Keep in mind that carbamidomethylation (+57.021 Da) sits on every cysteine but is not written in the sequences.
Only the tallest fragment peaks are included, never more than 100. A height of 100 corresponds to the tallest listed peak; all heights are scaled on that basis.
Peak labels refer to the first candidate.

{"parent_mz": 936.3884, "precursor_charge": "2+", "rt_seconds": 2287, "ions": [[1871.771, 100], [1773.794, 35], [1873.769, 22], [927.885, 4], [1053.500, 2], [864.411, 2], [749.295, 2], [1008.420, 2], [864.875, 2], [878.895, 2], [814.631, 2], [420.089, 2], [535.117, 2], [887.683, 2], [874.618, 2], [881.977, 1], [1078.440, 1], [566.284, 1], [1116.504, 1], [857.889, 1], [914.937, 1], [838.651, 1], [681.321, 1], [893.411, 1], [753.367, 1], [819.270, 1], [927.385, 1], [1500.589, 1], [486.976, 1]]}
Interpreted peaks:
420.089: b3+
535.117: b4+
819.270: b7+
927.385: parent-H2O++
927.885: parent-NH3++
1053.500: y9+
1078.440: b10-H3PO4+
1871.771: parent+
Best match: S[Phospho]HDDGNIDLESDSFLK
Estimated confidence: 0.90
Calculated mass: 1870.7622 Da; Mass error: +0.0 ppm; Intensity explained: 57%; Bonds covered: 3 of 15; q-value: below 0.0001; Protein match: Protein SON (SON, P18583); Order not shown by the fragments: S1-D3, G5-I7, D8-K16

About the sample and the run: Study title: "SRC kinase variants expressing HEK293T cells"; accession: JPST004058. Sample origin: Homo sapiens. Sample conditions: strain: HEK293T; material: cell lysate; extract: TiO2 phosphopeptide enrichment. The digesting enzyme was trypsin.